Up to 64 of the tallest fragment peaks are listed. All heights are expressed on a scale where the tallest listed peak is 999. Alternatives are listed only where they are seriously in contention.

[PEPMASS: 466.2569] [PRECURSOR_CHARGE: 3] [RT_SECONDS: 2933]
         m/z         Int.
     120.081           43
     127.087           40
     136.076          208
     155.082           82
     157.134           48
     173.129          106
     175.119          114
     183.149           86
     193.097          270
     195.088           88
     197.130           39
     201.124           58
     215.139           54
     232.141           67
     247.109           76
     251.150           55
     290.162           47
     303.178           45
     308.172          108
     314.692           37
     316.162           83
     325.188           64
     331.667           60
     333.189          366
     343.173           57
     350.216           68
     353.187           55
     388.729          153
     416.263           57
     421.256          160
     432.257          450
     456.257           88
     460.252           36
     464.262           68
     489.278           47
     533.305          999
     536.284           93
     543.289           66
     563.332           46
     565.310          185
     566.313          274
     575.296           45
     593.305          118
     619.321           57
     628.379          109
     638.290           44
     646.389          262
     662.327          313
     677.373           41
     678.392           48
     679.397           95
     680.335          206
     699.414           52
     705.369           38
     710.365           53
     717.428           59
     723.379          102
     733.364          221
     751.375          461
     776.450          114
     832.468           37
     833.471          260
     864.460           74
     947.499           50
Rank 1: HGLIDGSALTVTGR
Certainty: 99%
PTMs: none
Molecular formula: C59H101N19O20
Precursor error: +1.3 ppm
Bond coverage: 12 of 13
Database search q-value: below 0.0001
Residues the ladder does not order: H1-G2
Fragment assignments: 173.129: internal TV-28 | 175.119: y1 | 195.088: b2 | 197.130: internal LT-18 | 201.124: internal TV | 215.139: internal LT | 232.141: y2 | 290.162: b3-18 | 308.172: b3 | 314.692: y6-18^2 | 316.162: y3-17 | 331.667: b7-18^2 | 333.189: y3 | 421.256: b4 | 432.257: y4 | 460.252: precursor-18^3 | 533.305: y5 | 536.284: b5 | 565.310: a6 | 575.296: b6-18 | 593.305: b6 | 628.379: y6-18 | 646.389: y6 | 662.327: b7-18 | 680.335: b7 | 699.414: y7-18 | 717.428: y7 | 723.379: a8 | 733.364: b8-18 | 751.375: b8 | 864.460: b9 | 947.499: b10-18
Likely co-fragmented peptide: RGEIYTNFIQR, 3+, precursor 466.25. Ions: 303.178: y2 | 343.173: b3 | 416.263: y3 | 456.257: b4 | 563.332: y4 | 619.321: b5 | 677.373: y5

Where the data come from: The sample analysed here came from Moorella thermoacetica ATCC 39073. Experimental condition: strain: ATCC 39073. The digestion used trypsin. Acquisition: HCD on Orbitrap Fusion Lumos.